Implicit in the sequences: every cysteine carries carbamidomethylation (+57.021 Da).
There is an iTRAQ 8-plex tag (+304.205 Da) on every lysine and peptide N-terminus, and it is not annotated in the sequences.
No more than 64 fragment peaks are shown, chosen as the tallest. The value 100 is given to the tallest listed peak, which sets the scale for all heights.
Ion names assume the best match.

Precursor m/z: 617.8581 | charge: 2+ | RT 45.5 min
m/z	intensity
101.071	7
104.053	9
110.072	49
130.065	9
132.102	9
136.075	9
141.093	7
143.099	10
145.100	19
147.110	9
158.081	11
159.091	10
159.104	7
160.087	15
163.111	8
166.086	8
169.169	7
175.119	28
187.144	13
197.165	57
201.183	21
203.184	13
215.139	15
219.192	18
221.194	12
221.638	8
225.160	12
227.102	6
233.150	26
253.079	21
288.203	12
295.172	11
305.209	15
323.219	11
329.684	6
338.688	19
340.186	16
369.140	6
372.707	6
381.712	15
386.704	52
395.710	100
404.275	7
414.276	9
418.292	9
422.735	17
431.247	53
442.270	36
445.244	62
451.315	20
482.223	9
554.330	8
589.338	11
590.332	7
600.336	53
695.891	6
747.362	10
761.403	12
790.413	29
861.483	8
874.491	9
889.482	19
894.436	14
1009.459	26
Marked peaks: y1 +L at 132.10, y2 +T at 233.15, b1 +H at 442.27, b2 +F at 589.34, b4 +SN at 790.41, b4^2 at 395.71, b5 +V at 889.48, b5^2 at 445.24, y2-18 at 215.14, b4-18^2 at 386.70, a1 at 414.28, a5 at 861.48, imm H at 110.07
Proposed peptides:
1. HFSNVLTL | secure, 98%
PTMs: only the fixed ones
Formula: C50[13C]7H91N14[15N]O15
Calculated monoisotopic mass: 1233.7024 Da
Precursor error: -0.6 ppm
Matched intensity: 37%
Backbone bonds with an ion: 6 of 7
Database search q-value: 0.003
Order taken from the database: S3-N4

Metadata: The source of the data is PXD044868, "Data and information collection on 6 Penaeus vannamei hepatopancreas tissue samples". The sample was taken from Penaeus vannamei. Conditions of this sample: material: hepatopancreas; treatment: white spot syndrome virus infection; time: 12 h post infection. Protease: trypsin. Source instrument: Q Exactive HF.